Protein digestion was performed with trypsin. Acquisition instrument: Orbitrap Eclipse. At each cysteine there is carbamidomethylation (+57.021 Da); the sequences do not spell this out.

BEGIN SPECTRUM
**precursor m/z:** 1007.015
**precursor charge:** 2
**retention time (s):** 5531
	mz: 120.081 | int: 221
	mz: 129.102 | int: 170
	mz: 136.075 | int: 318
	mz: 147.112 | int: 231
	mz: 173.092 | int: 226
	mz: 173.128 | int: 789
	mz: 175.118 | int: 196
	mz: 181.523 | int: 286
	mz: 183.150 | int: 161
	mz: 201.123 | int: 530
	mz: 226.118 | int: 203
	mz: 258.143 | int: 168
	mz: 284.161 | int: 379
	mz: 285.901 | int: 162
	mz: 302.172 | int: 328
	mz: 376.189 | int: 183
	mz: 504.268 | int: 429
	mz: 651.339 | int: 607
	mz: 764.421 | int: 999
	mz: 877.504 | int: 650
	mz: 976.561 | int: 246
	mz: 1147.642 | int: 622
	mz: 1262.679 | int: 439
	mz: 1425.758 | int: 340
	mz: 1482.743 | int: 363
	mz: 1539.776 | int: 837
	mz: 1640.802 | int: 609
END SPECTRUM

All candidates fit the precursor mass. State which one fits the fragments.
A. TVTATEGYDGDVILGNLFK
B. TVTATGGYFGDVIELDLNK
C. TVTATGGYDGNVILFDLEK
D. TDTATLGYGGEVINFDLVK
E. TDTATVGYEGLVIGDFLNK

The answer is C.

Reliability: near certain, 99%
Peak identities: 147.112: y1, 504.268: y4, 651.339: y5, 764.421: y6, 877.504: y7, 976.561: y8, 1147.642: y10, 1262.679: y11, 1482.743: y13, 1539.776: y14, 1640.802: y15, 201.123: b2, 302.172: b3, 129.102: y1-H2O, 258.143: y2-H2O, 284.161: b3-H2O, 173.128: a2, 173.092: internal TA, 376.189: internal LFD, 120.081: immonium F, 136.075: immonium Y